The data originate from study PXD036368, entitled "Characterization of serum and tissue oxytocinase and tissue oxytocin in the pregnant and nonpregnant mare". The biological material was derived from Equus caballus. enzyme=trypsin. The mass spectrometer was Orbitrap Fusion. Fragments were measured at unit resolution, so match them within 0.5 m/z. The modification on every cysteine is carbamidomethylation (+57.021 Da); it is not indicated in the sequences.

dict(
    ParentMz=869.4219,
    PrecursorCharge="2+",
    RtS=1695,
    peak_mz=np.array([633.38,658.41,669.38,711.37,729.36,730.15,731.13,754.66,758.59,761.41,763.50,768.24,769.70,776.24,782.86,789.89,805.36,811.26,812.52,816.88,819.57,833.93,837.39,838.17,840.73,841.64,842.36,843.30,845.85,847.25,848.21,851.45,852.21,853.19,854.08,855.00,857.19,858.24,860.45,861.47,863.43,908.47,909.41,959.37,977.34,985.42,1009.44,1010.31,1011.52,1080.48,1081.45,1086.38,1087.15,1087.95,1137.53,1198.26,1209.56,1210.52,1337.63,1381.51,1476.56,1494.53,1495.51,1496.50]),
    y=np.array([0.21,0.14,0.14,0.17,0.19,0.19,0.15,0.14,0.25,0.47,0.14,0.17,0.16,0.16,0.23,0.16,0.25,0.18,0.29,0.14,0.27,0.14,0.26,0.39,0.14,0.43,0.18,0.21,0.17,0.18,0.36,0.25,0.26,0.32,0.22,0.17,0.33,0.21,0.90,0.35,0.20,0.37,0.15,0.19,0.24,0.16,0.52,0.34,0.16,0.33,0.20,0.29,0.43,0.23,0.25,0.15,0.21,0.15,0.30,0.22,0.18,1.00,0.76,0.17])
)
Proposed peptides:
* AETVQEATFQM[Oxidation]ELPK (prob. 99%)
PTMs: oxidation on M11; Calculated mass: 1736.8291 Da; Precursor mass error: +0.1 ppm; Share of listed intensity explained: 45%; Bonds covered: 10 of 14; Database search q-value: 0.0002; Organism: Equus caballus
Matched peaks: y5 at 633.38, b6 at 658.41, y11 2+ at 669.38, b7-H2O at 711.37, b7 at 729.36, y6 at 761.41, y14 2+ at 833.93, precursor-H2O 2+ at 860.45, y7 at 908.47, y7 iso1 at 909.41, b9-H2O at 959.37, b9 at 977.34, y8 at 1009.44, y8 iso1 at 1010.31, y9 at 1080.48, y9 iso1 at 1081.45, y10 at 1209.56, y10 iso1 at 1210.52, y11 at 1337.63, b12 at 1381.51, b13-H2O at 1476.56, b13 at 1494.53, b13 iso1 at 1495.51